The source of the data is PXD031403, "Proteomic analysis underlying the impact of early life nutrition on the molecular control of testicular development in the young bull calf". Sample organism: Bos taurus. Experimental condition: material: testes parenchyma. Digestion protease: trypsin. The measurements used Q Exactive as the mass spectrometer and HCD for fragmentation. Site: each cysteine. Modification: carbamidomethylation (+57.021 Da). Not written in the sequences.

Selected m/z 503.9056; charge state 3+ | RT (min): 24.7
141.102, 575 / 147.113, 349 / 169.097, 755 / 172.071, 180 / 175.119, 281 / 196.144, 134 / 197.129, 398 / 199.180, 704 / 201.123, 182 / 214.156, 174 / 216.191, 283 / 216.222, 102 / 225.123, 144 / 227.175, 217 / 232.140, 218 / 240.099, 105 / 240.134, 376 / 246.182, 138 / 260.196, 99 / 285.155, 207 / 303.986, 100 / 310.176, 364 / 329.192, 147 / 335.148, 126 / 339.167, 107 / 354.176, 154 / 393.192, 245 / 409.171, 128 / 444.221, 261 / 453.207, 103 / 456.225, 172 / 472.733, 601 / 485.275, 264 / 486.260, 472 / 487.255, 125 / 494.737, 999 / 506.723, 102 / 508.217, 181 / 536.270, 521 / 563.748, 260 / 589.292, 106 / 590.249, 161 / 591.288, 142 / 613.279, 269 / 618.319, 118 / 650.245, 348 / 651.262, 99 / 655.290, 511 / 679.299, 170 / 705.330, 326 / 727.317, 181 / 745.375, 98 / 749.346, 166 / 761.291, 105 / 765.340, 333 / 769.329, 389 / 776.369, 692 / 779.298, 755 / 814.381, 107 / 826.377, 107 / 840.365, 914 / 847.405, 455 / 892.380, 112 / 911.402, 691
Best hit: NGLVNGEVHNEDGR
Posterior probability: 0.90
Alternatives: nothing close
Modified residues: none
Chemical formula: C60H96N22O24
Precursor error: -1.2 ppm
Explained intensity: 11%
Backbone bonds with an ion: 9 of 13
From protein: Transmembrane protein 106B (TMEM106B, Q3ZC25)
Organism: Bos taurus
Measured neutral mass: 1508.695 Da
Order not shown by the fragments: N1-G2, G6-E7, N10-D12
Ion assignments:
175.119,y1
232.140,y2
590.249,y5
727.317,y6
826.377,y7
506.723,y9^2
563.748,y10^2
613.279,y11^2
172.071,b2
285.155,b3